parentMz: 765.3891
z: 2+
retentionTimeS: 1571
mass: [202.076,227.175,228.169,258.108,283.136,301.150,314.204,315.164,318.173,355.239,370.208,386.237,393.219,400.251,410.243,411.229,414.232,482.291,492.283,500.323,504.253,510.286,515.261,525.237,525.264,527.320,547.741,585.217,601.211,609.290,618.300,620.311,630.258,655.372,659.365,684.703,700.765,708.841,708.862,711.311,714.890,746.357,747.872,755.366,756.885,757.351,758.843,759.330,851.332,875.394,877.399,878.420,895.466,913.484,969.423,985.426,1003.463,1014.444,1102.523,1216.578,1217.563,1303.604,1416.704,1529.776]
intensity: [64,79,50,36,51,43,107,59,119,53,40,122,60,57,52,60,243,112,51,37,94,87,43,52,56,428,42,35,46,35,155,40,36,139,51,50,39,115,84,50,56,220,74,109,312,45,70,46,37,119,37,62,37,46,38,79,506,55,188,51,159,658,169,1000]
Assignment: ILSNVQEQNWGNK
How sure: firm
Modifications: none; Elemental formula: C66H104N20O22; Theoretical neutral mass: 1528.7634 Da; Intensity explained: 69%; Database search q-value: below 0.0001; Protein match: DUF1800 domain-containing protein (CCNA_02497, A0A0H3CAT6); Species: Caulobacter vibrioides; Residues the ladder does not order: G11-K13
Peak assignments:
1529.776,p
1303.604,y11
1003.463,y8
527.320,b5
756.885,p-NH3++
414.232,internal-LSNV
746.357,y6
1102.523,y9
1416.704,y12
618.300,y5
655.372,b6
318.173,y3
875.394,y7
708.841,y12++
314.204,b3
504.253,y4
510.286,b5-NH3
227.175,b2
411.229,b4-NH3
315.164,internal-LSN
410.243,b4-H2O
1216.578,y10
301.150,y3-NH3
895.466,b8-NH3
258.108,internal-QE

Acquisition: Source species: Caulobacter vibrioides NA1000. Protease for the digest: trypsin. Run on timsTOF Pro.